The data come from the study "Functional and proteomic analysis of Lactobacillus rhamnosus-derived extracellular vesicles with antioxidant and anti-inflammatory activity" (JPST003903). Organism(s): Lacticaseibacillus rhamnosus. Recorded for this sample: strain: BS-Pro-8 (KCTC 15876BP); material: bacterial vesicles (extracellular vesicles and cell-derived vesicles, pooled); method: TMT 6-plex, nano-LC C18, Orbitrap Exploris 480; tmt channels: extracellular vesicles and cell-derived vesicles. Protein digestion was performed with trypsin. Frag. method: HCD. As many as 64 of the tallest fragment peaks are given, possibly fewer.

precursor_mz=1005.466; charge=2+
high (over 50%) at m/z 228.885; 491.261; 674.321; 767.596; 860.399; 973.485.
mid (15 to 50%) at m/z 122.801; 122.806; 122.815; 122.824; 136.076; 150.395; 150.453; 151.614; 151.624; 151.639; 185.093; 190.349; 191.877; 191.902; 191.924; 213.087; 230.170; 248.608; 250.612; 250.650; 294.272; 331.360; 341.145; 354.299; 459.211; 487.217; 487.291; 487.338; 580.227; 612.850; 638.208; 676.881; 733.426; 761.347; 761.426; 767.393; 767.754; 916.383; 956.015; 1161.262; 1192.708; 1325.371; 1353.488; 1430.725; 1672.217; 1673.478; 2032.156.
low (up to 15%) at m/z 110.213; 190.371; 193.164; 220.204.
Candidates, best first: {"(+229.16)-EAEDWILTNEPDYDA": "75%"}
Peak assignments:
mz,ion
580.227,y5
674.321,b4
860.399,b5
973.485,b6
136.076,immonium Y
230.170,cleaved tag